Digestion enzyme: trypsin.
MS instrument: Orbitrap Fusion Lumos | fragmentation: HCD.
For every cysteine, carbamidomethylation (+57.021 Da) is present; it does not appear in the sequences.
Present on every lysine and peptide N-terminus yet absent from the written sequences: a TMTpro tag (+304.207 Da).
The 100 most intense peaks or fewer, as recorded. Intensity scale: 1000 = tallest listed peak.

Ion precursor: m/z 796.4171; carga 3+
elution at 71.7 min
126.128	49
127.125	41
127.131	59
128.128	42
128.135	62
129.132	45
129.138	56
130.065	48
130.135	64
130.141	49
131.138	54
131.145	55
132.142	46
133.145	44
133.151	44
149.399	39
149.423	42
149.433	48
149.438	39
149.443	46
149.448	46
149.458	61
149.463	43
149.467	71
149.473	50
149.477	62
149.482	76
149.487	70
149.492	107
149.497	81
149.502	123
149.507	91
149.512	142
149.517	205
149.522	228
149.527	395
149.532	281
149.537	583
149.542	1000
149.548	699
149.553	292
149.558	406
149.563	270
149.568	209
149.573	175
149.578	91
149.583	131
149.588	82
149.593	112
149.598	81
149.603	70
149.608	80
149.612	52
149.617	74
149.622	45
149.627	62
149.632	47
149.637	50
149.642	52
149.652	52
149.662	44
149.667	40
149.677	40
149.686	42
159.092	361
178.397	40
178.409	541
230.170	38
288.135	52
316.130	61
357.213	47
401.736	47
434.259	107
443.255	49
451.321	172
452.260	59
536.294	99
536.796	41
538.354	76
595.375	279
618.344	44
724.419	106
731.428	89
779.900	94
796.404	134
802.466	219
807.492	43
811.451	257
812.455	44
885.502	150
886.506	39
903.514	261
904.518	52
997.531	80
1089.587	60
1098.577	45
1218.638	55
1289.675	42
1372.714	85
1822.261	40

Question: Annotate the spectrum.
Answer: y1 451.321; y2 538.354; y3 595.375; y4 724.419; y5 811.451; y6 997.531; y7 1098.577; b1 434.259; b3 618.344; b4 731.428; b5 802.466; b6 903.514; b7 1089.587; b8 1218.638; b9 1289.675; b6-H2O 885.502; b10-H2O 1372.714; immonium W 159.092; tag reporter 126.128; tag reporter 127.125; tag reporter 127.131; tag reporter 128.128; tag reporter 128.135; tag reporter 129.132; tag reporter 129.138; tag reporter 130.135; tag reporter 130.141; tag reporter 131.138; tag reporter 131.145; tag reporter 132.142; tag reporter 133.145; tag reporter 133.151; y5 M+1 812.455; b6-H2O M+1 886.506; b6 M+1 904.518

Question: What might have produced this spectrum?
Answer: EPSLATWEATWSEGSK (prob. 0.99)

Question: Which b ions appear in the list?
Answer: b1, b3, b4, b5, b6, b7, b8 and b9.

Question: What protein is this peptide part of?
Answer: LIM domain only protein 7 (LMO7, Q8WWI1), residues 1293 to 1308.